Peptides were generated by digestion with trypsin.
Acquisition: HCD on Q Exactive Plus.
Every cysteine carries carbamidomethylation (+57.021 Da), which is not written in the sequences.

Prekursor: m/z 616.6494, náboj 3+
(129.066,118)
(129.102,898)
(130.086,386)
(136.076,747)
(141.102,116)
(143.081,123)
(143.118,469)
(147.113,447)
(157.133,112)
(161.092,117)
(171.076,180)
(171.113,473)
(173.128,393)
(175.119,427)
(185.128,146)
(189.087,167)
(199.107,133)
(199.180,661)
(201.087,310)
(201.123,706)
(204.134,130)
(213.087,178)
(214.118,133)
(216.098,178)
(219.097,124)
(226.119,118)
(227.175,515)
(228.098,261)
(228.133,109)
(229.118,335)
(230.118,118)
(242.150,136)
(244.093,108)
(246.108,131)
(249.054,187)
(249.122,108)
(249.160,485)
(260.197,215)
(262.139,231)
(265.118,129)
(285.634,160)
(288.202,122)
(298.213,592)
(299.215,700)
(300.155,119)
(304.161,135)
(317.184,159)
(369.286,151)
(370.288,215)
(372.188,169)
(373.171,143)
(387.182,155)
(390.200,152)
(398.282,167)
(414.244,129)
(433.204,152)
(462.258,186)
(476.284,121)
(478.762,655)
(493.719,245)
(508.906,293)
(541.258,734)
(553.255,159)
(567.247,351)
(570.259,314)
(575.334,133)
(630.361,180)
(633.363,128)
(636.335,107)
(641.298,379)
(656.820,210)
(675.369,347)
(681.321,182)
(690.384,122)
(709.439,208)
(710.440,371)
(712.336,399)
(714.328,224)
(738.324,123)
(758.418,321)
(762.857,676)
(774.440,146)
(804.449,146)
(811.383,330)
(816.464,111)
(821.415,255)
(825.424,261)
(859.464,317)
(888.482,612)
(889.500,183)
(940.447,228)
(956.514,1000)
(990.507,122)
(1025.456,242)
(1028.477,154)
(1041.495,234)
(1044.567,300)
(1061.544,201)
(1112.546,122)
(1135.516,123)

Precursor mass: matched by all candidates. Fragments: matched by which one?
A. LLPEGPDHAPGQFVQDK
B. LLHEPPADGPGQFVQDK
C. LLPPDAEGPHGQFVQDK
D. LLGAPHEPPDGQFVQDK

It is C, LLPPDAEGPHGQFVQDK.

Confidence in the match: very high
Annotation:
y1 +K	147.113
y2 +D	262.139
y3 +Q	390.200
y5 +FV	636.335
y7 +GQ	821.415
y10 +GPH	1112.546
y12(2+) +AE	656.820
y13(2+) +D	714.328
y14(2+) +P	762.857
y14(3+)	508.906
y15(2+) +P	811.383
y15(3+)	541.258
b2 +LL	227.175
y1-H2O	129.102
y1-NH3	130.086
y3-H2O	372.188
y3-NH3	373.171
a2	199.180